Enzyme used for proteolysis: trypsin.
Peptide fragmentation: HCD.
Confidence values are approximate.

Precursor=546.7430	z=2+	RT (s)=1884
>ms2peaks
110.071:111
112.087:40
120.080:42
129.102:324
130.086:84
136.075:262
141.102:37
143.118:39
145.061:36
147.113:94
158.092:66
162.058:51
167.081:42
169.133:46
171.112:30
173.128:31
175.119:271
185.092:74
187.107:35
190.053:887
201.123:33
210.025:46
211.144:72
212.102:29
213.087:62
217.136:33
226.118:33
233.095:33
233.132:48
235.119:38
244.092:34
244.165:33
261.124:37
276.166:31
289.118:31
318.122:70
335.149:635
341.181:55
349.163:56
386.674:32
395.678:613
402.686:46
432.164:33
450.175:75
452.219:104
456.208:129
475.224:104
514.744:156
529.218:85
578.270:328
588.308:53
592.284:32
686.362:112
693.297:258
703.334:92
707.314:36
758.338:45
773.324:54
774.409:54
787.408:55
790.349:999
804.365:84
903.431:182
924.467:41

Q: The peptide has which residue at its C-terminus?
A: Arginine, symbol R.

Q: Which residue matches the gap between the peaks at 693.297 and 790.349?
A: Gap: 97.052 | Match: proline (P) | Residue mass: 97.053

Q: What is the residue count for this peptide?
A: Length: 8 residues.

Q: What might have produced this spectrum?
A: [Acetyl]-M[Oxidation]LPDKDC[Carbamidomethyl]R, probability 0.99

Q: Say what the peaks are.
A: 112.087 imm R-NH3; 158.092 y1-NH3; 162.058 a1; 175.119 y1; 185.092 internal PD-CO; 190.053 b1; 211.144 internal LP; 213.087 internal PD; 318.122 y2-NH3; 335.149 y2; 341.181 internal PDK; 386.674 y6-H2O²⁺; 395.678 y6²⁺; 432.164 y3-H2O; 450.175 y3; 452.219 y7²⁺; 456.208 internal PDKD; 514.744 parent-CH4SO²⁺; 578.270 y4; 693.297 y5; 758.338 b6; 773.324 y6-NH3; 790.349 y6; 903.431 y7

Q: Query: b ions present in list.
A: b1 and b6.

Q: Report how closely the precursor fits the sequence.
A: The m/z calculates to 546.7443, so the error is -2.3 ppm.

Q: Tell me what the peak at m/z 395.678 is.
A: Ion y6²⁺ is the peak at m/z 395.678: the last 6 residues (PDKDCR), charge 2+.

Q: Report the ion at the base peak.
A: The ion y6 accounts for m/z 790.349: the last 6 residues (PDKDCR), charge 1+.